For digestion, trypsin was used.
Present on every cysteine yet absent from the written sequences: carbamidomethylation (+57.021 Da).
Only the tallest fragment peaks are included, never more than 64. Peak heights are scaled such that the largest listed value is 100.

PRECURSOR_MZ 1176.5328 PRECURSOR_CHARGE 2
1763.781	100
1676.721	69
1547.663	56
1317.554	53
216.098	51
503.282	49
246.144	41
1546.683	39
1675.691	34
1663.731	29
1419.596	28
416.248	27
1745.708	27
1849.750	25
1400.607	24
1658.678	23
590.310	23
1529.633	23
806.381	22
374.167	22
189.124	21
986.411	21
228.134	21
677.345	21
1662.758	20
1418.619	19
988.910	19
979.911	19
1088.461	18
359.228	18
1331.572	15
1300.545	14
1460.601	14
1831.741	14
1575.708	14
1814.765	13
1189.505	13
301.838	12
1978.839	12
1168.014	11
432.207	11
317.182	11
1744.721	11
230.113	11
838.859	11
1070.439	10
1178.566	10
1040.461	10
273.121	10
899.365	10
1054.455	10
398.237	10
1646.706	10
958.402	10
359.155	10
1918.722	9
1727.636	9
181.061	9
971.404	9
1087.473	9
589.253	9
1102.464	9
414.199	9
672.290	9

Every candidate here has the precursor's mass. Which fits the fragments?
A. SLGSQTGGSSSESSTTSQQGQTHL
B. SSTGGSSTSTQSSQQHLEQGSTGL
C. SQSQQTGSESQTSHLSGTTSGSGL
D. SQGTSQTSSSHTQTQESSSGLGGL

SQGTSQTSSSHTQTQESSSGLGGL (D).

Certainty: 99%
Assignments: y2 (189.124), b2 (216.098), y3-H2O (228.134), int. QT (230.113), y3 (246.144), b3 (273.121), int. TQE (359.155), y4 (359.228), b4 (374.167), y5 (416.248), y6 (503.282), b6 (589.253), y7 (590.310), b7-H2O (672.290), y8 (677.345), y9 (806.381), b20-NH3^2 (988.910), y21^2 (1040.461), b11-H2O (1070.439), b11 (1088.461), b23-NH3^2 (1102.464), precursor-NH3^2 (1168.014), b12 (1189.505), b13-NH3 (1300.545), b13 (1317.554), b14-H2O (1400.607), b14 (1418.619), b15-NH3 (1529.633), b15 (1546.683), y16 (1575.708), b16-NH3 (1658.678), y17 (1662.758), b16 (1675.691), b17-H2O (1744.721), b17-NH3 (1745.708), y18 (1763.781), b18-H2O (1831.741), b18 (1849.750)